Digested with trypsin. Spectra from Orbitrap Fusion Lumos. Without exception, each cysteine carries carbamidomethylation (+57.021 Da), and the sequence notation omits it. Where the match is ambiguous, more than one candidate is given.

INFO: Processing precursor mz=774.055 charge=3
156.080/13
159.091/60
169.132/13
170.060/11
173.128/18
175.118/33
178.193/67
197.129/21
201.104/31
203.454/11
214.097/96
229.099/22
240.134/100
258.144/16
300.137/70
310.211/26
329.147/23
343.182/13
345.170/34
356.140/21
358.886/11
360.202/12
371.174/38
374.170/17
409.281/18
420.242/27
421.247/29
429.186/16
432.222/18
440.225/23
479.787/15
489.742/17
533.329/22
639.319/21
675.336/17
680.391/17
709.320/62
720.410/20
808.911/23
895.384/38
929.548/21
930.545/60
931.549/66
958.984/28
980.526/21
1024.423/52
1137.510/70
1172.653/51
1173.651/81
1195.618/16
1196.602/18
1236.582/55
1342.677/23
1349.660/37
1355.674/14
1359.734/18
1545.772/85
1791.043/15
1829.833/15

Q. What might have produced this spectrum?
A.
- GSLFPMAAPVLVIEADHHMER: high

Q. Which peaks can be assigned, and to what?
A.
- b3-H2O, 240.134
- y13, 1545.772
- PMA internal, 300.137
- y9, 1137.510
- y5, 709.320
- y10, 1236.582
- y8, 1024.423
- y7, 895.384
- PMAA internal, 371.174
- y11, 1349.660
- y1, 175.118
- PVL internal, 310.211
- y14²⁺, 808.911
- PVLV internal, 409.281
- y11²⁺, 675.336
- b3, 258.144

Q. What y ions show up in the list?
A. y1, y5, y7, y8, y9, y10, y11, y13 and y14.

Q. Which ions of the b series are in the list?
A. b3.

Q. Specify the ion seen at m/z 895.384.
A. It is y7 at m/z 895.384: the last 7 residues (ADHHMER), charge 1+.

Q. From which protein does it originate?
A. Thymidine kinase 2, mitochondrial (TK2, O00142), residues 223 to 243.